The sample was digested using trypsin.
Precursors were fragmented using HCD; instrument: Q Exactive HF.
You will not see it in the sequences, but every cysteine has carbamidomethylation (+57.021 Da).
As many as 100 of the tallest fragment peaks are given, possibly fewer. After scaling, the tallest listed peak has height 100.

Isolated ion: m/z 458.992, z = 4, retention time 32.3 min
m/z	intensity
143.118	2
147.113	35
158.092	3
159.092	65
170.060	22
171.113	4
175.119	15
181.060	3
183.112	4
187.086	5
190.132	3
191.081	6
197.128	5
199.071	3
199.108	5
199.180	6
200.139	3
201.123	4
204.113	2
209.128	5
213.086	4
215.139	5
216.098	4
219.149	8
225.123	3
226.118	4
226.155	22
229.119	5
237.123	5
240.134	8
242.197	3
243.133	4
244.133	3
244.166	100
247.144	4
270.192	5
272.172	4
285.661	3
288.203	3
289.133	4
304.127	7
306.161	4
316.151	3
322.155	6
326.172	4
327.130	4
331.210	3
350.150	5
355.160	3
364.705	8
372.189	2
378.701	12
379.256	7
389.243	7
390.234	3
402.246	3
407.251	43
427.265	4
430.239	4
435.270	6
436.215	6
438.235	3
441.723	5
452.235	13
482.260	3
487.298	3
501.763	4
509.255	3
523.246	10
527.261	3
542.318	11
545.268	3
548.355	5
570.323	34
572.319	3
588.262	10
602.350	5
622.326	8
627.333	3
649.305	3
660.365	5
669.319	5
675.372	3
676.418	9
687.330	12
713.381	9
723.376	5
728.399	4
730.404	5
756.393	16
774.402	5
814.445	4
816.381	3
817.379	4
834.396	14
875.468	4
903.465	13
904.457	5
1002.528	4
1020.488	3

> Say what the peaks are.
147.11 y1; 244.17 y2; 270.19 b2; 407.25 b3; 285.66 b4^2; 756.39 b5; 378.70 b5^2; 903.47 b6; 452.24 b6^2; 1002.53 b7; 226.16 y2-H2O; 389.24 b3-H2O; 242.20 a2; 379.26 a3; 728.40 a5; 875.47 a6; 201.12 internal VE-CO; 213.09 internal DP; 216.10 internal SQ; 219.15 internal FV-CO; 229.12 internal VE; 247.14 internal FV; 316.15 internal VES; 322.16 internal YW-CO; 350.15 internal YW; 372.19 internal QKD; 159.09 imm. W

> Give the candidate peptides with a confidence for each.
RLHYWFVESQKDPK
Probability: 0.99

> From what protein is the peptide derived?
Lysosomal protective protein (CTSA, Q3MI05), residues 60 to 73; the same sequence is also encoded elsewhere (other genes: 2).

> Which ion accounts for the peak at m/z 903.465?
For m/z 903.465, the assignment is b6: the first 6 residues (RLHYWF), charge 1+.

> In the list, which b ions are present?
b2, b3, b4, b5, b6 and b7.

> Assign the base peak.
Peak m/z 244.166 -> y2: the last 2 residues (PK), charge 1+.